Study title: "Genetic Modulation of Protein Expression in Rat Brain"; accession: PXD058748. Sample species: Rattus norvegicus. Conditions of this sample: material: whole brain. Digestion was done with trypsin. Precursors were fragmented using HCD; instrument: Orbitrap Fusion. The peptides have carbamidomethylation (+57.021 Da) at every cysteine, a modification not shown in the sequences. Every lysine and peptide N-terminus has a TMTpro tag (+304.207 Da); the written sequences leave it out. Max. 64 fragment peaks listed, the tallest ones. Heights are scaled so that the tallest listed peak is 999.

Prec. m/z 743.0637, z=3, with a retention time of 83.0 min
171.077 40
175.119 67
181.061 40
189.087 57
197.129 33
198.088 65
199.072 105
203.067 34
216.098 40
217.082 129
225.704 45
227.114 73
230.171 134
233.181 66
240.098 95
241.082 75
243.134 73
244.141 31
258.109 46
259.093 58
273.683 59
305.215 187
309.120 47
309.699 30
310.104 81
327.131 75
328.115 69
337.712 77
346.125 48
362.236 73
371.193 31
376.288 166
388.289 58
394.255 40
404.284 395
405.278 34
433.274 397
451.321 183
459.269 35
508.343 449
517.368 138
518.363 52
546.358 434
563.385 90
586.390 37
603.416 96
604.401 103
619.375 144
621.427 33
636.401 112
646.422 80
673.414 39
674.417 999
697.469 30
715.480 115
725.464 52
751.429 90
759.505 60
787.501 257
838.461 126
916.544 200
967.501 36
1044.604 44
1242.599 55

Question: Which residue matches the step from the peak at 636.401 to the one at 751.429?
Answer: The gap is 115.028, which matches aspartate (D), residue mass 115.027.

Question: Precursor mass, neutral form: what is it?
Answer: 2226.169 Da, from (m/z − 1.00728) × 3.

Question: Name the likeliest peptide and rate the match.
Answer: GALQIEQSEESDQGK
Match probability: 0.99

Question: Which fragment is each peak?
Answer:
189.087 int SE-CO
198.088 int QS-H2O
199.072 int SE-H2O
203.067 int SD
216.098 int QS
217.082 int SE
240.098 int EQ-H2O
241.082 int EE-H2O
243.134 int IE
258.109 int EQ
259.093 int EE
305.215 cleaved tag
328.115 int SEE-H2O
346.125 int SEE
362.236 b1+
371.193 int QIE
405.278 a2+
433.274 b2+
451.321 y1+
508.343 y2+
518.363 a3+
546.358 b3+
619.375 y3-NH3+
636.401 y3+
646.422 a4+
674.417 b4+
751.429 y4+
759.505 a5+
787.501 b5+
838.461 y5+
916.544 b6+
967.501 y6+
1044.604 b7+